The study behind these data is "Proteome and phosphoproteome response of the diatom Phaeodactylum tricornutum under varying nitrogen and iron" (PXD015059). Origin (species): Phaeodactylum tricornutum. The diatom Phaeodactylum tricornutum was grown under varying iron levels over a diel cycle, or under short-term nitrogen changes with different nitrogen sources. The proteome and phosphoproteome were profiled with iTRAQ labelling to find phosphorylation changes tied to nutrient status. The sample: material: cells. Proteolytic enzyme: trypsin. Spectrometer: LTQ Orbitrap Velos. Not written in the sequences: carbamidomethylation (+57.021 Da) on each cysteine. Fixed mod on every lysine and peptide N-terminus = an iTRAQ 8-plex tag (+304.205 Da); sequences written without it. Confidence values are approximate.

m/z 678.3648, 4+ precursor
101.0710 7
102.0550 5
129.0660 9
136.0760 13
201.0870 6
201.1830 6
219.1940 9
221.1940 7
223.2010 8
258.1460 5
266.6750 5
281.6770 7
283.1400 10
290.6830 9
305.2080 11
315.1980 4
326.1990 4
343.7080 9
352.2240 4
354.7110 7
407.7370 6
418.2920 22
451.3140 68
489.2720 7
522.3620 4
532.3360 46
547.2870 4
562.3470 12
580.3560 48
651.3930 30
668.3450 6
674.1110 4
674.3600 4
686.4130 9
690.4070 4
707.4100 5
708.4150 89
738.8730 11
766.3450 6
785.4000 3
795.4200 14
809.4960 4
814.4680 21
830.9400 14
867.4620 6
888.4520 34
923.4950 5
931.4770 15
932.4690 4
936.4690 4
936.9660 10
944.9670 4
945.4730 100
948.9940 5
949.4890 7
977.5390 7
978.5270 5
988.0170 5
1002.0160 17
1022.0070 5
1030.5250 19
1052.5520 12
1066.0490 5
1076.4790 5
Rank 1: INPGQYFSQHLADNIGAEK
Reliability: near certain
Molecular formula: C107[13C]14H188N32[15N]2O36
Theoretical neutral mass: 2709.4336 Da
Mass error: -1.3 ppm
Intensity explained: 81%
Organism: Phaeodactylum tricornutum
Measured neutral mass: 2709.430 Da
Order not shown by the fragments: P3-G4, F7-H10
Peak identities:
* 451.3140 = y1
* 580.3560 = y2
* 290.6830 = y2^2
* 651.3930 = y3
* 326.1990 = y3^2
* 708.4150 = y4
* 354.7110 = y4^2
* 867.4620 = y13^2
* 948.9940 = y14^2
* 418.2920 = b1
* 532.3360 = b2
* 686.4130 = b4
* 814.4680 = b5
* 977.5390 = b6
* 738.8730 = b10^2
* 795.4200 = b11^2
* 830.9400 = b12^2
* 888.4520 = b13^2
* 945.4730 = b14^2
* 1002.0160 = b15^2
* 1030.5250 = b16^2
* 1066.0490 = b17^2
* 562.3470 = y2-18
* 281.6770 = y2-18^2
* 690.4070 = y4-18
* 785.4000 = y12-17^2
* 936.4690 = b14-18^2
* 936.9660 = b14-17^2
* 1022.0070 = b16-17^2
* 674.1110 = prec-17^4
* 129.0660 = int(GA)
* 201.0870 = int(AE)
* 283.1400 = int(PGQ)
* 101.0710 = Imm-Q
* 102.0550 = Imm-E
* 136.0760 = Imm-Y
* 674.3600 = prec-17^4 iso1
* 949.4890 = y14^2 iso1